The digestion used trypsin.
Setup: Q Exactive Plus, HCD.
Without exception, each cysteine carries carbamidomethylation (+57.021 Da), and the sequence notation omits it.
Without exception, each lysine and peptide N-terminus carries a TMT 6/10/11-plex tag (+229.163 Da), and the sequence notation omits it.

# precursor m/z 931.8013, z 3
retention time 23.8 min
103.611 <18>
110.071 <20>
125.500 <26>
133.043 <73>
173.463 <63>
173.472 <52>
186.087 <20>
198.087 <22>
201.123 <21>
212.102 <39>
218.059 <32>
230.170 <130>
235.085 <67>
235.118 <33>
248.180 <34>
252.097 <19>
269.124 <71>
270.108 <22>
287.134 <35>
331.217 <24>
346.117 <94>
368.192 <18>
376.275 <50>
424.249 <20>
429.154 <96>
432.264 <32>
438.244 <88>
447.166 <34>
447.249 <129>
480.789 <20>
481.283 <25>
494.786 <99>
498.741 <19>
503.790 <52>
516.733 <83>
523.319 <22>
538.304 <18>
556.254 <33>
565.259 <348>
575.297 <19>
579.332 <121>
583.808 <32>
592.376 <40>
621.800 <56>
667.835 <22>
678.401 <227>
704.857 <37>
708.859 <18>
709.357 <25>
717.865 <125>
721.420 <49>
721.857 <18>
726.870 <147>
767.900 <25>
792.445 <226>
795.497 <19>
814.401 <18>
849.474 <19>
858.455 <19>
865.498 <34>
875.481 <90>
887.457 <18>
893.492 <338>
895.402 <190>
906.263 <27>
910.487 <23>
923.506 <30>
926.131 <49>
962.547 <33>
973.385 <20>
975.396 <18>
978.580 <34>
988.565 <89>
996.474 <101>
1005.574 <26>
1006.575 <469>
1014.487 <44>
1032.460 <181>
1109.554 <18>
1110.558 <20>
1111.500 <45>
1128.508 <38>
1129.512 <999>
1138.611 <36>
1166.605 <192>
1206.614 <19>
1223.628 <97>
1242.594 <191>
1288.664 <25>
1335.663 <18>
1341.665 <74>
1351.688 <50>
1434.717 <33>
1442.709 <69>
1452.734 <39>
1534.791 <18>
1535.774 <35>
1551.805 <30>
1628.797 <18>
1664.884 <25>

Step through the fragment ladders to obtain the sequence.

The precursor, m/z 931.8013 with charge state 3+, has neutral mass 2792.382 Da.

y series read C-terminus first; origin at water plus a proton (19.018):
y ion 895.402: +876.384 = an unread stretch
y ion 1032.460: +137.058 = H
y ion 1129.512: +97.052 = P
y ion 1242.594: +113.082 = L/I
y ion 1341.665: +99.071 = V
y ion 1442.709: +101.044 = T
Intact peptide (MH+) less the final y ion: 1350.68 = an unread stretch

The b ladder begins at 1.007 (a proton) and is read from the N-terminus:
b1 331.217: +330.210 = T with the terminal +229.16
b2 432.264: +101.047 = T
b3 579.332: +147.068 = F
b4 678.401: +99.069 = V
b5 792.445: +114.044 = N
b6 893.492: +101.047 = T
b7 1006.575: +113.083 = L/I
b8 1166.605: +160.030 = C(+57.02)
b9 1223.628: +57.023 = G
b10 1351.688: +128.060 = Q
b11 1452.734: +101.046 = T
b12 1551.805: +99.071 = V
b13 1664.884: +113.079 = L/I

These steps get as far as TTFVNTLCGQTVLPH(876.384 Da), leaving the gaps open. Leu and Ile weigh the same, so both are written L.

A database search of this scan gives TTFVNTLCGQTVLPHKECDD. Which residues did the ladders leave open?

K(tmt)EC(cam)DD accounts for the 876.384 gap (calc. 876.385).
The whole peptide comes to 2792.388 Da, against 2792.382 measured.

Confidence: 99%
Peak identities: 1129.512 = y7 | 1006.575 = b7 | 565.259 = y7^2+ | 893.492 = b6 | 678.401 = b4 | 792.445 = b5 | 1166.605 = b8 | 1242.594 = y8 | 895.402 = y5 | 1032.460 = y6 | 230.170 = intact tag | 579.332 = b3 | 996.474 = internal-PHKECD | 1223.628 = b9 | 346.117 = internal-CGQ | 875.481 = b6-H2O | 988.565 = b7-H2O | 516.733 = y6^2+ | 1341.665 = y9 | 133.043 = immonium C(cam) | 269.124 = internal-GQT-H2O | 1442.709 = y10 | 621.800 = y8^2+ | 1351.688 = b10 | 721.420 = internal-PHKE | 926.131 = precursor-NH3^3+ | 1111.500 = y7-H2O | 592.376 = internal-PHK | 1452.734 = b11 | 1138.611 = a8 | 287.134 = internal-GQT | 865.498 = a6 | 978.580 = a7 | 447.166 = internal-CGQT | 235.118 = internal-PH | 1434.717 = b11-H2O | 556.254 = y7-H2O^2+ | 432.264 = b2 | 218.059 = internal-CG | 1551.805 = b12 | 1664.884 = b13 | 331.217 = b1 | 201.123 = internal-TV | 110.071 = immonium H | 186.087 = internal-GQ | 721.857 = y10^2+ | 814.401 = y12^2+